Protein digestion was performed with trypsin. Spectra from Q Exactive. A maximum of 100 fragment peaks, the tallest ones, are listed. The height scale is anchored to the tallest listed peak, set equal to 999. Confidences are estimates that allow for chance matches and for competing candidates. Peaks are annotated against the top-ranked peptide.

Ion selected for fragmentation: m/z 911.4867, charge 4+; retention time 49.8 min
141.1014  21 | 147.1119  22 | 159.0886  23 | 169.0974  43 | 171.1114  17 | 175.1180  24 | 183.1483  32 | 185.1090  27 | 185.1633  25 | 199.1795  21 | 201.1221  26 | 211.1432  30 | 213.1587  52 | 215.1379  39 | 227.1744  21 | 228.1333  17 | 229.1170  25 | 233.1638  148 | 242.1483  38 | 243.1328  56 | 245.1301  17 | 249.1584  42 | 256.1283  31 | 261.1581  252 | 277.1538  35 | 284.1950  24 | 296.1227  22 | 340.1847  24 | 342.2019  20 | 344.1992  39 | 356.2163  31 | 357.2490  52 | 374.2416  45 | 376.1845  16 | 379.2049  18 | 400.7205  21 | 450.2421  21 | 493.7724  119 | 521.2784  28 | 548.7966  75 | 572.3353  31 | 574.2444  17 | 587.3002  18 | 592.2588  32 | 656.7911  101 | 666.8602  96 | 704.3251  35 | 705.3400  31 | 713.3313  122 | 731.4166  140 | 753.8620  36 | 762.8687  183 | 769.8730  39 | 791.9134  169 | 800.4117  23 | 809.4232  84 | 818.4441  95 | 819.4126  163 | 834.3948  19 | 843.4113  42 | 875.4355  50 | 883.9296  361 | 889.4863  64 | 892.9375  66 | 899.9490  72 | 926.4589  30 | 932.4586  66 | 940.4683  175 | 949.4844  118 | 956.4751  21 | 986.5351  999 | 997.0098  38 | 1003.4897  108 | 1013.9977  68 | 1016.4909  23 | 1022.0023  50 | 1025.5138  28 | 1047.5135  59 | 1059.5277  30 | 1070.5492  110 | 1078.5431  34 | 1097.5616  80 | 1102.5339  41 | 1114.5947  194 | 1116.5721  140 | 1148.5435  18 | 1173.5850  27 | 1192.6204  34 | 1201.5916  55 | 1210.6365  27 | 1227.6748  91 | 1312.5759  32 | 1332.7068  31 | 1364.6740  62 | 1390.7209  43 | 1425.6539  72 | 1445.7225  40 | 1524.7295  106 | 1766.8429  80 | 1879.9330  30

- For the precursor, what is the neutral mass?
  Evaluating 4 × (m/z − 1.00728) gives 3641.918 Da.

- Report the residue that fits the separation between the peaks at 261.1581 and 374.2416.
  Measured gap 113.0835 versus residue mass 113.0841: a match to leucine or isoleucine (L/I).

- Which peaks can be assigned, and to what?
  175.1180,y1
379.2049,y3
450.2421,y4
521.2784,y5
731.4166,y7
818.4441,y8
889.4863,y9
986.5351,y10
493.7724,y10²⁺
1114.5947,y11
1227.6748,y12
261.1581,b2
374.2416,b3
843.4113,b14²⁺
899.9490,b15²⁺
949.4844,b16²⁺
1070.5492,b18²⁺
400.7205,y8-H2O²⁺
1097.5616,y11-NH3
548.7966,y11-H2O²⁺
834.3948,b14-H2O²⁺
1879.9330,b16-H2O
940.4683,b16-H2O²⁺
997.0098,b17-H2O²⁺
233.1638,a2
141.1014,PA-CO internal
169.0974,PA internal
183.1483,IP-CO internal
185.1633,LV-CO internal
199.1795,LI-CO internal
201.1221,DL-CO internal
211.1432,IP internal
213.1587,LV internal
215.1379,LE-CO internal
227.1744,LI internal
229.1170,DL internal
242.1483,LQ internal
243.1328,LE internal
249.1584,LY-CO internal
256.1283,PAS internal
277.1538,LY internal
340.1847,PLE internal
342.2019,VLE internal
356.2163,LEL internal

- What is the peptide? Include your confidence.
  FLIPLETERPMENDLVLELYLQPASPLAAGFR - confident, 99%

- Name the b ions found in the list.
  b2, b3, b14, b15, b16 and b18.

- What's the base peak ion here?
  m/z 986.5351 is y10: the last 10 residues (PASPLAAGFR), charge 1+.

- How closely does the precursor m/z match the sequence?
  The expected m/z is 911.4865, making the error +0.3 ppm.

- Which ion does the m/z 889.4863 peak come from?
  The ion y9 gives the peak at m/z 889.4863; it corresponds to the last 9 residues (ASPLAAGFR), charge 1+.